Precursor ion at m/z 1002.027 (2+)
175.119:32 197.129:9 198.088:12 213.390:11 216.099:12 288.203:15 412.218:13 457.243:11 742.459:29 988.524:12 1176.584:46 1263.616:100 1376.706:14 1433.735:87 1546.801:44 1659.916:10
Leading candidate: AGSQLLGLSGMMDGQVAVIR 0.99
Mods: none
Elemental formula: C84H147N25O27S2
Bond coverage: 11 of 19
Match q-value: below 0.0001
From protein: Delta-aminolevulinic acid dehydratase (hemB, A0AAJ6AP94)
Location: 159-178
Fragment annotation:
y1+: 175.119
b3-H2O+: 198.088
b3+: 216.099
y2+: 288.203
b5+: 457.243
y7+: 742.459
y9+: 988.524
y11+: 1176.584
y12+: 1263.616
y13+: 1376.706
y14+: 1433.735
y15+: 1546.801
y16+: 1659.916

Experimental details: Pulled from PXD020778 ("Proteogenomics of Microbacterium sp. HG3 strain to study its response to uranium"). Species: Microbacterium sp. Sample details: strain: HG3. Enzyme: trypsin. Instrument = Q Exactive HF.